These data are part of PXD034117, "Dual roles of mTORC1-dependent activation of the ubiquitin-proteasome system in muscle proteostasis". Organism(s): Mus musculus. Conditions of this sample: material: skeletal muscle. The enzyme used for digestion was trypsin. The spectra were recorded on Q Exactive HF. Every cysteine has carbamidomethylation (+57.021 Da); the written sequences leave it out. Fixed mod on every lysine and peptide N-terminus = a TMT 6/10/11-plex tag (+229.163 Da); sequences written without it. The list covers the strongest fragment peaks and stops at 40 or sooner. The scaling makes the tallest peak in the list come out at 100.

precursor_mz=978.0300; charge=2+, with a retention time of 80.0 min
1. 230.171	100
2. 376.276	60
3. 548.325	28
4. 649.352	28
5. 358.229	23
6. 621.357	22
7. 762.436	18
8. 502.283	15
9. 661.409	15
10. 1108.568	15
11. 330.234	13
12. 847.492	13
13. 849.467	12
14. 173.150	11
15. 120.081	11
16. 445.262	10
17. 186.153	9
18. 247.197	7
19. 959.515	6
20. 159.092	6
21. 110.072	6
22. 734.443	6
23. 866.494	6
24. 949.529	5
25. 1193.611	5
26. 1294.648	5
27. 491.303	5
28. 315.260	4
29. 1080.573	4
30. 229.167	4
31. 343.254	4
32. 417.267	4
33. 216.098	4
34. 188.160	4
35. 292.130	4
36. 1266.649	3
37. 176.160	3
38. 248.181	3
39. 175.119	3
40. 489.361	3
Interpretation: QSGFLSQMWIGDK, very high, 99%
Elemental formula: C83[13C]8H141N19[15N]2O24S; Calculated monoisotopic mass: 1954.0388 Da; Share of listed intensity explained: 86%; Bonds covered: 11 of 12; Protein: Beta-galactosidase (lacZ, P00722); Position in protein: 762-774; Species: Escherichia coli; Residues the ladder does not order: Q7-M8
Peak assignments:
1. 230.171	100 [intact tag]
2. 376.276	60 [y1]
3. 548.325	28 [y3]
4. 649.352	28 [b4]
5. 358.229	23 [b1]
6. 621.357	22 [a4]
7. 762.436	18 [b5]
8. 502.283	15 [b3]
9. 661.409	15 [y4]
10. 1108.568	15 [b8]
11. 330.234	13 [a1]
12. 847.492	13 [y5]
13. 849.467	12 [b6]
14. 173.150	11 [?]
15. 120.081	11 [imm F]
16. 445.262	10 [b2]
17. 186.153	9 [?]
18. 247.197	7 [?]
19. 959.515	6 [b7-18]
20. 159.092	6 [imm W]
21. 110.072	6 [?]
22. 734.443	6 [a5]
23. 866.494	6 [?]
24. 949.529	5 [?]
25. 1193.611	5 [y8]
26. 1294.648	5 [b9]
27. 491.303	5 [y2]
28. 315.260	4 [?]
29. 1080.573	4 [a8]
30. 229.167	4 [?]
31. 343.254	4 [?]
32. 417.267	4 [a2]
33. 216.098	4 [internal SQ]
34. 188.160	4 [?]
35. 292.130	4 [internal SGF]
36. 1266.649	3 [a9]
37. 176.160	3 [?]
38. 248.181	3 [?]
39. 175.119	3 [?]
40. 489.361	3 [?]